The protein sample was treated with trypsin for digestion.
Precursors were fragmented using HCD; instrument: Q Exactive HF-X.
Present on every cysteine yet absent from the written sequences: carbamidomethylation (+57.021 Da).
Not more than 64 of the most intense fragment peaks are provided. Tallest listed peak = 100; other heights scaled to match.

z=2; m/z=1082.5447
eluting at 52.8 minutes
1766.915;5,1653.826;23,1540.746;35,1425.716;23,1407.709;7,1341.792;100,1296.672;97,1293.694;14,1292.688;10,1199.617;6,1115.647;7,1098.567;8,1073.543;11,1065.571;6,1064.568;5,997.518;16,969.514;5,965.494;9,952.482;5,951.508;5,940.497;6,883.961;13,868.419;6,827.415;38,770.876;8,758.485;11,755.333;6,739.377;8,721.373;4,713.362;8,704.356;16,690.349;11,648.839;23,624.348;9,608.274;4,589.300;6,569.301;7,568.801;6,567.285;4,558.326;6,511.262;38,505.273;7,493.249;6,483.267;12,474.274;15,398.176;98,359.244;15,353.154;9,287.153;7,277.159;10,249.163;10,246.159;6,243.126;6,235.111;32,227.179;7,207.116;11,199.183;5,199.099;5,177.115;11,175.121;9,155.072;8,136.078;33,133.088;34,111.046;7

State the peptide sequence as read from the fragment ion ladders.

For precursor m/z 1082.5447 and charge 2+: neutral mass 2163.075 Da.

y series from the C-terminal end, starting value H2O + H+ (19.018):
y1 175.121: +156.103 = R
y2 246.159: +71.038 = A
y3 359.244: +113.085 = L/I
y4 474.274: +115.030 = D
y5 589.300: +115.026 = D
y6 690.349: +101.049 = T
y7 827.415: +137.066 = H
y8 940.497: +113.082 = L/I
y9 997.518: +57.021 = G
y10 1098.567: +101.049 = T
y11 1199.617: +101.050 = T
y12 1296.672: +97.055 = P
y13 1425.716: +129.044 = E
y14 1540.746: +115.030 = D
y15 1653.826: +113.080 = L/I
y16 1766.915: +113.089 = L/I
From the end of the y ladder to the whole peptide (MH+): 397.17 = residues not identified by this step

With a proton (1.007) as the starting point, the b ladder from the N-terminus reads:
b2 235.111: +234.104 = a gap, perhaps A + Y, or F + S, or H + P
b3 398.176: +163.065 = Y
b4 511.262: +113.086 = L/I
b5 624.348: +113.086 = L/I
b6 739.377: +115.029 = D
b7 868.419: +129.042 = E

That gives (234.104 Da)YLLDEPTTGLHTDDLAR; these steps do not settle the rest. Leu and Ile weigh the same, so both are written L.

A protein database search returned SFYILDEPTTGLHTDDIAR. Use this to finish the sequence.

The gap of 234.104 is SF, calculated 234.100.
Its calculated mass is 2163.048 Da, and the precursor gives 2163.075.

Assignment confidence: firm, 99%
Peak annotations:
136.078 imm(Y)
175.121 y(1)+
199.183 internal IL-CO
207.116 a(2)+
227.179 internal IL
235.111 b(2)+
246.159 y(2)+
249.163 internal YI-CO
277.159 internal YI
359.244 y(3)+
398.176 b(3)+
474.274 y(4)+
483.267 a(4)+
493.249 b(4)-H2O+
505.273 internal YILD
511.262 b(4)+
589.300 y(5)+
624.348 b(5)+
648.839 y(12)++
690.349 y(6)+
704.356 y(13)-H2O++
713.362 y(13)++
739.377 b(6)+
770.876 y(14)++
827.415 y(7)+
868.419 b(7)+
883.961 y(16)++
940.497 y(8)+
965.494 y(17)++
997.518 y(9)+
1073.543 prec-H2O++
1098.567 y(10)+
1199.617 y(11)+
1296.672 y(12)+
1407.709 y(13)-H2O+
1425.716 y(13)+
1540.746 y(14)+
1653.826 y(15)+
1766.915 y(16)+